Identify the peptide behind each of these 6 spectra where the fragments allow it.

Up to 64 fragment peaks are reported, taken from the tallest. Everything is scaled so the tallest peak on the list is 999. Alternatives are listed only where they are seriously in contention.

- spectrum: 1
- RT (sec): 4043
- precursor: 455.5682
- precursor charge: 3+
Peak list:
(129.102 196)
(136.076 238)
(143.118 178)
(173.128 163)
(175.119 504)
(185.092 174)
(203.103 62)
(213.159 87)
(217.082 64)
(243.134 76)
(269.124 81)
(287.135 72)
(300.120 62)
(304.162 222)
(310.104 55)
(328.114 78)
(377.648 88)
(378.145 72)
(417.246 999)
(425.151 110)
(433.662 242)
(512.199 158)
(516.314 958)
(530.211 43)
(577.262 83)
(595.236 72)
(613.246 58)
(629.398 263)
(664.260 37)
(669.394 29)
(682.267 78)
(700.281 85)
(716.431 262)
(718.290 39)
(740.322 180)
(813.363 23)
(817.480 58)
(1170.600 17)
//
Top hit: ESETTTSLVLER (confident, 99%)
Fragment matches: {"y1": 175.119, "int(TT-H2O)": 185.092, "int(TT)": 203.103, "int(LV)": 213.159, "b2": 217.082, "int(LE)": 243.134, "y2-NH3": 287.135, "y2": 304.162, "b3-H2O": 328.114, "y3": 417.246, "y4": 516.314, "b5-H2O": 530.211, "y5": 629.398, "y6": 716.431, "b7-H2O": 718.290, "y7": 817.480}

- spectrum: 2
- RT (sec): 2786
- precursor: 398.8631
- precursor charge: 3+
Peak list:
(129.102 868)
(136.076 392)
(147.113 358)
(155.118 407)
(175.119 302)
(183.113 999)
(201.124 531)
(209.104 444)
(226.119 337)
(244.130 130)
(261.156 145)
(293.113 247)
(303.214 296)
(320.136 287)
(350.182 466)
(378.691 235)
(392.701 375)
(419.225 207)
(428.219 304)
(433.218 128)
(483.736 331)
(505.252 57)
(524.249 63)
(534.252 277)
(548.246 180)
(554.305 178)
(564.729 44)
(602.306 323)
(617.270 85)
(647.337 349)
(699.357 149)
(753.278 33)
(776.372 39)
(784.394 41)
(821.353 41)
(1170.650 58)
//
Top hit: DLE[-18.0106]AHIDSANK (probable, 85%) or D[-18.0106]LEAHIDSANK (unlikely, 5%)
Fragment matches, assuming the first: {"y1-H2O": 129.102, "y1": 147.113, "a2": 201.124, "y2-NH3": 244.130, "y2": 261.156, "int(E[-18.0106]AH)": 320.136, "y7++": 392.701, "y4": 419.225, "y8++": 428.219, "int(LE[-18.0106]AH)": 433.218, "y9++": 483.736, "y5": 534.252, "b5": 548.246, "y6": 647.337, "y7": 784.394}

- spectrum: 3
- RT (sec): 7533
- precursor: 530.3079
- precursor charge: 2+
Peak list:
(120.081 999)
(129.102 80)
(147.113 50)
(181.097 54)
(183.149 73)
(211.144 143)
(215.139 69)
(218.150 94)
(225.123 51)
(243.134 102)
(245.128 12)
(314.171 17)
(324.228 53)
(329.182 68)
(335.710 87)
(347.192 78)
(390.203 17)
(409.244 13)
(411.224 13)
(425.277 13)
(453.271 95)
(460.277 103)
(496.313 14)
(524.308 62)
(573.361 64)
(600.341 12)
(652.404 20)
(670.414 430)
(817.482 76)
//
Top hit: [+27.9949]-TLFPLIEAK (likely, 70%) or T[+27.9949]LFPLIEAK (unlikely, 20%)
Fragment matches, assuming the first: {"imm(F)": 120.081, "y1-H2O": 129.102, "y1": 147.113, "int(PL-CO)": 183.149, "int(PL)": 211.144, "a2": 215.139, "y2": 218.150, "b2-H2O": 225.123, "b2": 243.134, "int(FP)": 245.128, "int(IEA)": 314.171, "int(PLI)": 324.228, "y3-H2O": 329.182, "y6++": 335.710, "y3": 347.192, "b3": 390.203, "y7++": 409.244, "int(PLIE)": 453.271, "y4": 460.277, "int(PLIEA)": 524.308, "y5": 573.361, "b5": 600.341, "y6-H2O": 652.404, "y6": 670.414, "y7": 817.482}

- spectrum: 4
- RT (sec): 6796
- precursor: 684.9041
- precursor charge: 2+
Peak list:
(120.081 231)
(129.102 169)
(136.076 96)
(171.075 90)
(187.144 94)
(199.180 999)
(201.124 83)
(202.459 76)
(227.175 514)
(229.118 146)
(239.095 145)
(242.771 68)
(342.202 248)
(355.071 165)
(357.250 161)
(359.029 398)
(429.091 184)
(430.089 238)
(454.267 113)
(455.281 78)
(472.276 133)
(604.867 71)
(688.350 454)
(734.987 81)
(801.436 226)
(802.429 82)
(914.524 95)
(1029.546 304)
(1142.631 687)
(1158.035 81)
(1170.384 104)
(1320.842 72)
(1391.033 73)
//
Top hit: IILDLISES[+27.9949]PIK (probable, 90%)
Fragment matches: {"y1-H2O": 129.102, "a2": 199.180, "int(IS)": 201.124, "b2": 227.175, "int(LD)": 229.118, "int(ILD)": 342.202, "y3": 357.250, "y4-H2O": 454.267, "y4": 472.276, "y6": 688.350, "y7": 801.436, "y8": 914.524, "y9": 1029.546, "y10": 1142.631}

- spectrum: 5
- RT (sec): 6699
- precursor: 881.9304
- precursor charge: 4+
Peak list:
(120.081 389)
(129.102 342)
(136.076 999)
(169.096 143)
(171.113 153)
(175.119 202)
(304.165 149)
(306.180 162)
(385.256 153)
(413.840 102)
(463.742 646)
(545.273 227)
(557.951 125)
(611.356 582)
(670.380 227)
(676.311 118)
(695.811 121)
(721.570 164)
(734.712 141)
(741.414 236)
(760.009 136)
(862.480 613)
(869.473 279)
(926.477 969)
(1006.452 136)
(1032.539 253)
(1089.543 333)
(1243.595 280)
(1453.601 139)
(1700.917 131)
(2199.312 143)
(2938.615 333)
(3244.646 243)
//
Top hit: KLDEALAQYFGNGTELAQQEDIYPAM[+15.9949]PEPIR at M+1 (possible, 45%) or KLDEALAQYFGN[+0.9840]GTELAQQEDIYPAM[+15.9949]PEPIR (possible, 40%)
Fragment matches, assuming the first: {"imm(F)": 120.081, "imm(Y)": 136.076, "int(PA)": 169.096, "y1": 175.119, "y5++": 306.180, "y3": 385.256, "y8++": 463.742, "y9++": 545.273, "y5": 611.356, "b6": 670.380, "b7": 741.414, "y8-CH4SO": 862.480, "b8": 869.473, "y8": 926.477, "b9": 1032.539, "y9": 1089.543}

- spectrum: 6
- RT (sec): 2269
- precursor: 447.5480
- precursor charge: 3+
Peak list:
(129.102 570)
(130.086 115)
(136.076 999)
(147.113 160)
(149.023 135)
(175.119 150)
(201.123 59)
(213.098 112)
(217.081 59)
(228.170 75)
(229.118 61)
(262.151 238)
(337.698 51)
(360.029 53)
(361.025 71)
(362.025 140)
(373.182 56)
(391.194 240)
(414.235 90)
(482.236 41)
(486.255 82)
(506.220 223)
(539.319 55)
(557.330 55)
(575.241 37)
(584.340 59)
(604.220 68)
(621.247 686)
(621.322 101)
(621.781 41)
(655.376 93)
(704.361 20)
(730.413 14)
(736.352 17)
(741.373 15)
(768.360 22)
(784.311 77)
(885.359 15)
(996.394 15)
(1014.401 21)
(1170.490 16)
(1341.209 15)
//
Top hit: VKVETYN[+0.9840]DESR (confident, 99%)
Fragment matches: {"imm(Y)": 136.076, "y1": 175.119, "int(VE-CO)": 201.123, "int(ES)": 217.081, "b2": 228.170, "int(VE)": 229.118, "y2": 262.151, "y3-H2O": 373.182, "y3": 391.194, "y4": 506.220, "b5-H2O": 539.319, "b5": 557.330, "y5-NH3": 604.220, "y5": 621.247, "y6": 784.311, "y7": 885.359, "y8-H2O": 996.394, "y8": 1014.401}

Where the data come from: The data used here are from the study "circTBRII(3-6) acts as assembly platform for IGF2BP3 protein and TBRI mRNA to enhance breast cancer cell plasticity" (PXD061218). Species sampled: Homo sapiens. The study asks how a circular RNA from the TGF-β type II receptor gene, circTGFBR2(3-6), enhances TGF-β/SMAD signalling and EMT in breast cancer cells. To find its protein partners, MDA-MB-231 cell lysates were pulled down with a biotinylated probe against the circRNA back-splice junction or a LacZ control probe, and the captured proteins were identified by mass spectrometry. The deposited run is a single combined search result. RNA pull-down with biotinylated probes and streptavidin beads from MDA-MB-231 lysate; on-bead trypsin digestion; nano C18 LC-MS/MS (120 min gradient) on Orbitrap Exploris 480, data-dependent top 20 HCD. The sample: strain: MDA-MB-231; material: cell lysate; extract: RNA pull-down with biotinylated antisense probe, on-bead tryptic digest. Protease: trypsin. Peptides were fragmented with HCD and the spectra were recorded on Orbitrap Exploris 480.